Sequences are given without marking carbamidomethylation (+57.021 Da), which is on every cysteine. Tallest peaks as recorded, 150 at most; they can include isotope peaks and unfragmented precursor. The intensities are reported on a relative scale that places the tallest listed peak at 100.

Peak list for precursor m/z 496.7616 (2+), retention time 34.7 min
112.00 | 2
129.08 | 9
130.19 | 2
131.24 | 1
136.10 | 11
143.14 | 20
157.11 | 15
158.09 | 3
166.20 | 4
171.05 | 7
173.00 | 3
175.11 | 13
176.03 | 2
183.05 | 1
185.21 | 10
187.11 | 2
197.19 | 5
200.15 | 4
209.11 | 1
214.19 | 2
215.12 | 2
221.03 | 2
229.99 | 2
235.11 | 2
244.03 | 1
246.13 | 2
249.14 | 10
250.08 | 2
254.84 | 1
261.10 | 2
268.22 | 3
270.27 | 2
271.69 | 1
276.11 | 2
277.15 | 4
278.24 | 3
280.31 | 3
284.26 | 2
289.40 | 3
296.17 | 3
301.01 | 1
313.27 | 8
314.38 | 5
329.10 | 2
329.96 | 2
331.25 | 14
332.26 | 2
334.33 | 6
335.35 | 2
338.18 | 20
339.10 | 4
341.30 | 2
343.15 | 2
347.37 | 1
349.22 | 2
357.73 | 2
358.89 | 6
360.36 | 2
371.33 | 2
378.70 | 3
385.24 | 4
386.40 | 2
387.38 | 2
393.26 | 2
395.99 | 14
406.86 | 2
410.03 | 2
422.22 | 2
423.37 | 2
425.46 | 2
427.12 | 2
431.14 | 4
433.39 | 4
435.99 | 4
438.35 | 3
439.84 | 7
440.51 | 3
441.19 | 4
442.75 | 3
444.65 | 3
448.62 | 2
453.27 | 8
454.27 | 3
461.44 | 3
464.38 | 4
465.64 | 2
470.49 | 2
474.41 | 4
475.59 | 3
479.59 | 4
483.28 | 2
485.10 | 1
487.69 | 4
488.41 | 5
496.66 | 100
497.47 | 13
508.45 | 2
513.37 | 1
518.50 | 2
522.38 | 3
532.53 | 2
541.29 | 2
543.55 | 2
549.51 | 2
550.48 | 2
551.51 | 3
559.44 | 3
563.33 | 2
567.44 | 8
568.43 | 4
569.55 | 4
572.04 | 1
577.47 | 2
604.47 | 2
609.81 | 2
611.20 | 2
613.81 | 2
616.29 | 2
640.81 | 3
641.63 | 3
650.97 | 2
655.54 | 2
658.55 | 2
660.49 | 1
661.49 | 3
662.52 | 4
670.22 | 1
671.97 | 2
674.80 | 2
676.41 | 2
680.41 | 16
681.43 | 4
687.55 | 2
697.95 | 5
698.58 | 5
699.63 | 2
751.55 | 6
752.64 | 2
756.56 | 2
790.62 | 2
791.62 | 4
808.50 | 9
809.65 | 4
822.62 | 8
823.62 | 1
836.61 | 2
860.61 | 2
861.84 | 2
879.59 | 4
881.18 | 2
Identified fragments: 175.11 -> y1, 338.18 -> y2, 453.27 -> y3, 567.44 -> y4, 284.26 -> y4(2+), 680.41 -> y5, 808.50 -> y6, 879.59 -> y7, 185.21 -> b2, 313.27 -> b3, 296.17 -> b3-NH3, 522.38 -> b5-H2O, 157.11 -> a2 or y1-H2O, 136.10 -> immonium Y, 681.43 -> y5 isotope, 809.65 -> y6 isotope
Best match: LAQLNDYR - confident
Mods: none
Molecular formula: C43H69N13O14
Calculated monoisotopic mass: 991.5087 Da
Matched intensity: 21%
Cleavages seen: 7 of 7
Stretches of unproven order: none

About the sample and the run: Sample organism: Methylorubrum extorquens PA1. Sample details: strain: PA1; material: bacterial cells. The proteins underwent trypsin digestion. Spectra were recorded on Orbitrap Fusion using HCD fragmentation. MS2 resolution: low (0.5 m/z tolerance).